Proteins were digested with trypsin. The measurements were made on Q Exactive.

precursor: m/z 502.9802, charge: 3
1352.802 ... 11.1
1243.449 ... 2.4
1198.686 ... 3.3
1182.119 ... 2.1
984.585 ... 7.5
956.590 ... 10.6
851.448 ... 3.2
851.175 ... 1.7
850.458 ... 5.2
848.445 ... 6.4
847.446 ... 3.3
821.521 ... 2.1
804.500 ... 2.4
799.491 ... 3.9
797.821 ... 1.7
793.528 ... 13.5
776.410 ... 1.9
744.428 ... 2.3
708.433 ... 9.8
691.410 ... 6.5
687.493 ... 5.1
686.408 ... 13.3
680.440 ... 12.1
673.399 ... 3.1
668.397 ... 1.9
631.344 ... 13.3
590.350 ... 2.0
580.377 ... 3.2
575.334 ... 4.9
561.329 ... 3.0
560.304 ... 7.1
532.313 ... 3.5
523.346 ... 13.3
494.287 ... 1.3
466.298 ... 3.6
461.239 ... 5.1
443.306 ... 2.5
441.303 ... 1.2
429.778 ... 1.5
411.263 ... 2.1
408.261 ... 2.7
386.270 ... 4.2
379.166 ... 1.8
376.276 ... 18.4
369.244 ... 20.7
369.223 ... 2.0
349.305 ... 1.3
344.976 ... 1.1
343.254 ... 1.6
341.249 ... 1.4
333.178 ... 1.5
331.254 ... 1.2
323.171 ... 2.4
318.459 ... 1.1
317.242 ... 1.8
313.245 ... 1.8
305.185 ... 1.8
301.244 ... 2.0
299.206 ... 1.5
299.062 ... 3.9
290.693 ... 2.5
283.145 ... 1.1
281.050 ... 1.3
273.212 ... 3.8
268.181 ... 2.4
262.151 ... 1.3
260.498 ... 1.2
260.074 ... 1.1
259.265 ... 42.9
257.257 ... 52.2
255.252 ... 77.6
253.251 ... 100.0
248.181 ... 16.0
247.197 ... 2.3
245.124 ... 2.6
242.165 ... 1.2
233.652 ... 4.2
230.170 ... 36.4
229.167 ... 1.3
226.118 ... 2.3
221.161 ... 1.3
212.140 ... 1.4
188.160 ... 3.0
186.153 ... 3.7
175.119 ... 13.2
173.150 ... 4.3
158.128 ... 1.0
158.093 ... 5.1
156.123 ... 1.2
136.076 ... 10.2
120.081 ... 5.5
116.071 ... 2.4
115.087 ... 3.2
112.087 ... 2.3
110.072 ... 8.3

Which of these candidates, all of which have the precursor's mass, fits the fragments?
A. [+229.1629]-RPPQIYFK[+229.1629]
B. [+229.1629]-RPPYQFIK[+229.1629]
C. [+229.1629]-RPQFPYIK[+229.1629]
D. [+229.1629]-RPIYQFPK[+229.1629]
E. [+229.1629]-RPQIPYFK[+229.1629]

A - [+229.1629]-RPPQIYFK[+229.1629].

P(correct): 0.99
Assignments: imm. R-NH3 = 112.087 | imm. F = 120.081 | imm. Y = 136.076 | intact tag = 230.170 | b2-NH3^2 = 233.652 | b2^2 = 242.165 | b3^2 = 290.693 | y1 = 376.276 | b1 = 386.270 | b5^2 = 411.263 | b2-NH3 = 466.298 | y2 = 523.346 | y7^2 = 561.329 | b3 = 580.377 | y3-H2O = 668.397 | a4 = 680.440 | y3 = 686.408 | b4-NH3 = 691.410 | b4 = 708.433 | a5 = 793.528 | y4 = 799.491 | b5-NH3 = 804.500 | b5 = 821.521 | a6 = 956.590 | b6 = 984.585